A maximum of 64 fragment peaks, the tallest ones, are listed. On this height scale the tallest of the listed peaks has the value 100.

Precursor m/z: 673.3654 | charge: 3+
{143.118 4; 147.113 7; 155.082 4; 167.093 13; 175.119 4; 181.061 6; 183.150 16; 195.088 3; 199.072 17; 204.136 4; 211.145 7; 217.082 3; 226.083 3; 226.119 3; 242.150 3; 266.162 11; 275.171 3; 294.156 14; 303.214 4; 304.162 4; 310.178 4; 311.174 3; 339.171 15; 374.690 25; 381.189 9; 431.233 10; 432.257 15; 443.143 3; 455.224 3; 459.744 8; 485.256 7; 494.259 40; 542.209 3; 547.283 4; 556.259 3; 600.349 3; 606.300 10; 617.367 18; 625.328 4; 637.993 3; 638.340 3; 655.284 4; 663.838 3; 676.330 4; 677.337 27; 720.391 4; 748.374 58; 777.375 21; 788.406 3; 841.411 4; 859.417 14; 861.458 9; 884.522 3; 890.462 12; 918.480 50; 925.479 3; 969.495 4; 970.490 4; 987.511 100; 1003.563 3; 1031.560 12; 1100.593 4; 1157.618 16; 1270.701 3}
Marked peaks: y1 at 147.113, a1 at 167.093, internal IP-CO at 183.150, b1 at 195.088, internal IP at 211.145, internal PAG at 226.119, internal AIG at 242.150, a2 at 266.162, b2 at 294.156, y2 at 303.214, b7++ at 339.171, b8++ at 374.690, b3 at 381.189, b9++ at 431.233, y3 at 432.257, b10++ at 459.744, y8-H2O++ at 485.256, y8++ at 494.259, y4 at 547.283, internal PLTED at 556.259, b6 at 606.300, y5 at 676.330, b7 at 677.337, b8 at 748.374, y6 at 777.375, b9 at 861.458, y7 at 890.462, b10 at 918.480, y8-H2O at 969.495, y8-NH3 at 970.490, y8 at 987.511, a11 at 1003.563, b11 at 1031.560, y9 at 1100.593, y10 at 1157.618, y11 at 1270.701
Top hit: (cam)-HVSPAGAAIGIPLTEDERK, 60%; alternatively H(cam)VSPAGAAIGIPLTEDERK, 30%
Protein match: MGS-like domain-containing protein (BJF96_g4752, A0A2J8CVR0)
Location: 265-283
Species: Verticillium dahliae

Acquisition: In terms of species, the sample is from Verticillium dahliae JR2. Experimental condition: strain: JR2; material: mycelium; medium: simulated xylem medium (liquid); time: 2 days. Enzymatic digestion was performed using trypsin. Run on Q Exactive HF, fragmented with HCD.